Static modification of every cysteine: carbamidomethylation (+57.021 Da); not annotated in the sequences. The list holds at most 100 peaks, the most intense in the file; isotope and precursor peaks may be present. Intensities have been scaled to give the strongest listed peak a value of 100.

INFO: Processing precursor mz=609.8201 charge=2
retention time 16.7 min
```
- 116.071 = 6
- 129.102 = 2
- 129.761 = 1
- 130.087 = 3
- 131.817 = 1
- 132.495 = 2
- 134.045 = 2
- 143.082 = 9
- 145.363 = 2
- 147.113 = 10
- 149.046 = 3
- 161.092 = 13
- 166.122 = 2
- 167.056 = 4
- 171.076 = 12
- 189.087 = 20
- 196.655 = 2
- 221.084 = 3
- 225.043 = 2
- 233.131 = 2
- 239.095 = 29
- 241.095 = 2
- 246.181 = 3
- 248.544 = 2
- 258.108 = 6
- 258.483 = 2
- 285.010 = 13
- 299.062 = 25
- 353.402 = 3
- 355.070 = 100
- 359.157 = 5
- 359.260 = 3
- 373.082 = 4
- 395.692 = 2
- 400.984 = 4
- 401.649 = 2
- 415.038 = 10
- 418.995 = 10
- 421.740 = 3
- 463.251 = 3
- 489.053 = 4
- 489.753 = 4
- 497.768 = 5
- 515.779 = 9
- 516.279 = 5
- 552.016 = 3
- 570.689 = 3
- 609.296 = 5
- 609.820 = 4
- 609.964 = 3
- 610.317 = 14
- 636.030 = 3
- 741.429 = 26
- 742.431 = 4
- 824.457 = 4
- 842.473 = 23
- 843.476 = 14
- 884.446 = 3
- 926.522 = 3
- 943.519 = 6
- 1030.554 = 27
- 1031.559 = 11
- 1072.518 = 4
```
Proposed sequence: STSTTGTSHLVK
ID confidence: very high, 99%
Modified residues: none; Formula: C50H87N15O20; Monoisotopic mass: 1217.6252 Da; Precursor error: +0.4 ppm; Matched intensity: 41%; Protein: Pro-neuregulin-1, membrane-bound isoform (NRG1, Q02297); Position in protein: 170-181; Taxon: Homo sapiens; Neutral mass: 1217.626 Da; Order not fixed by the main ion series: S1-T2, G6-L10
Fragment matches: 147.113 (y1), 246.181 (y2), 741.429 (y7), 842.473 (y8), 421.740 (y8++), 943.519 (y9), 1030.554 (y10), 515.779 (y10++), 189.087 (b2), 1072.518 (b11), 129.102 (y1-H2O), 130.087 (y1-NH3), 824.457 (y8-H2O), 171.076 (b2-H2O), 258.108 (b3-H2O), 359.157 (b4-H2O), 161.092 (a2), 609.820 (precursor++), 516.279 (y10++ isotope), 742.431 (y7 isotope), 843.476 (y8 isotope), 1031.559 (y10 isotope)

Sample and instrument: Sampled organism(s): Homo sapiens. Which fragmentation method? HCD.